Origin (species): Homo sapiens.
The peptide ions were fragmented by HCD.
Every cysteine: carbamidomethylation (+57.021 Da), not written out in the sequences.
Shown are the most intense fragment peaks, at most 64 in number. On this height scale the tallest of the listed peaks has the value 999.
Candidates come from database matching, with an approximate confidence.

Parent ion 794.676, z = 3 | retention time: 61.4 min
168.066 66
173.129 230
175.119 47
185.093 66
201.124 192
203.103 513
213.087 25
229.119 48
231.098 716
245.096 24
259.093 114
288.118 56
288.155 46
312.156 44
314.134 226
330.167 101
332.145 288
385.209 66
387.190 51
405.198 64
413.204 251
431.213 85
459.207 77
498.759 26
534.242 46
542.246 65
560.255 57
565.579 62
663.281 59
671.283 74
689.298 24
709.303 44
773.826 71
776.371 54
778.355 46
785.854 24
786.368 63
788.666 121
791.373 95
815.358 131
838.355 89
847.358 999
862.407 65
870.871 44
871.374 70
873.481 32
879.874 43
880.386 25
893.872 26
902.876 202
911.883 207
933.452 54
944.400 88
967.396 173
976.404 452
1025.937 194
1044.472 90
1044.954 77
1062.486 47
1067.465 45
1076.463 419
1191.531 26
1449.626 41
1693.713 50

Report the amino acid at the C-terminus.
E, that is, glutamate.

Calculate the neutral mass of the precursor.
(m/z − 1.00728) × 3 = 2381.006 Da.

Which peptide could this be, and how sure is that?
TETVEEPM(+15.99)EEEEAAKEEKEE
ID confidence: very high, 99%

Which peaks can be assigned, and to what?
173.13 internal TV-CO, 201.12 internal TV, 203.10 y3(2+), 213.09 b2-H2O, 229.12 internal VE, 231.10 b2, 245.10 internal PM(+15.99), 259.09 y2-H2O, 312.16 internal ETV-H2O, 314.13 b3-H2O, 330.17 internal ETV, 332.15 b3, 387.19 y3-H2O, 405.20 y3, 413.20 b4-H2O, 431.21 b4, 459.21 internal ETVE, 534.24 y4, 542.25 b5-H2O, 560.26 b5, 663.28 y5, 671.28 b6-H2O, 689.30 b6, 788.67 p-H2O(3+), 791.37 y6, 815.36 y14-CH4SO(2+), 838.36 y14-H2O(2+), 847.36 y14(2+), 862.41 y7, 902.88 y15-H2O(2+), 911.88 y15(2+), 933.45 y8, 944.40 y16-CH4SO(2+), 967.40 y16-H2O(2+), 976.40 y16(2+), 1025.94 y17(2+), 1044.47 y9-H2O, 1044.95 b18-NH3(2+), 1062.49 y9, 1067.47 y18-H2O(2+), 1076.46 y18(2+), 1191.53 y10, 1449.63 y12, 1693.71 y14

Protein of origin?
Endoplasmin (HSP90B1, P14625), residues 286 to 305.

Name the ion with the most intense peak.
The signal at m/z 847.358 is annotated y14(2+): the last 14 residues (PMEEEEAAKEEKEE), charge 2+.